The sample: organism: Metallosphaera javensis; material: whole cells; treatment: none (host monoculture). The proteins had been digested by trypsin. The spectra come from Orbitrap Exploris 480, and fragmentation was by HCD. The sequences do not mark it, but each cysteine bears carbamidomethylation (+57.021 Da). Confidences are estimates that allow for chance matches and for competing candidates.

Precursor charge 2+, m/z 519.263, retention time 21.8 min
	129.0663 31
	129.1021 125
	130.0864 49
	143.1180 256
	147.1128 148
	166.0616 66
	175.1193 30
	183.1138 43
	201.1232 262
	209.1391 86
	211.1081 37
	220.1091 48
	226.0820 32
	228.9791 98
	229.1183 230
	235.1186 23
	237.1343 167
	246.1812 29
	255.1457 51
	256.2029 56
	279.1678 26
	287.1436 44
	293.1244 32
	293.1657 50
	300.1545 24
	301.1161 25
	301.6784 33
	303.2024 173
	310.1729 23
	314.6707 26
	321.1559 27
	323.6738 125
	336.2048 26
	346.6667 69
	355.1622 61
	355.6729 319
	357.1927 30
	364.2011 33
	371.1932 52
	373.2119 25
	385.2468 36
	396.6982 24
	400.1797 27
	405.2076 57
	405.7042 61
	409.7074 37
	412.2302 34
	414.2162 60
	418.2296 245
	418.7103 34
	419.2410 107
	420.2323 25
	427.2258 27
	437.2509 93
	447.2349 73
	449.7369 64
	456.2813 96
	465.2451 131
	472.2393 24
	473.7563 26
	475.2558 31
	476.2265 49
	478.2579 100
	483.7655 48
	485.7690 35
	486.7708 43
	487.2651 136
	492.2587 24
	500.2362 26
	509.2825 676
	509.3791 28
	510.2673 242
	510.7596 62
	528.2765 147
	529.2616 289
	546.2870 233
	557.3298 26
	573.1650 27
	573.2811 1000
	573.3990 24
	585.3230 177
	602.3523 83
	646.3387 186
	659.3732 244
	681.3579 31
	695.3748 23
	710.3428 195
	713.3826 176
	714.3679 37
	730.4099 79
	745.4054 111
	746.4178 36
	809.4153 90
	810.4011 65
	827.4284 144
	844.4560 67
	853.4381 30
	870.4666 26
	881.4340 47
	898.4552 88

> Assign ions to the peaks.
y1+ = 175.1193 | y4+ = 476.2265 | y5+ = 573.2811 | y5++ = 287.1436 | y6+ = 710.3428 | y6++ = 355.6729 | y7+ = 809.4153 | y7++ = 405.2076 | b2+ = 229.1183 | b4+ = 465.2451 | y2-NH3+ = 255.1457 | y4-CH4SO+ = 412.2302 | y5-CH4SO+ = 509.2825 | y6-CH4SO+ = 646.3387 | y6-CH4SO++ = 323.6738 | y7-CH4SO+ = 745.4054 | y7-NH3++ = 396.6982 | b2-H2O+ = 211.1081 | b3-H2O+ = 310.1729 | b4-H2O+ = 447.2349 | a2+ = 201.1232 | a4+ = 437.2509 | p-CH4SO++ = 487.2651 | int(VVH) = 336.2048

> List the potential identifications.
EVVHPGM(+15.99)PR
Confidence: very high, 99%
Other candidates: n/a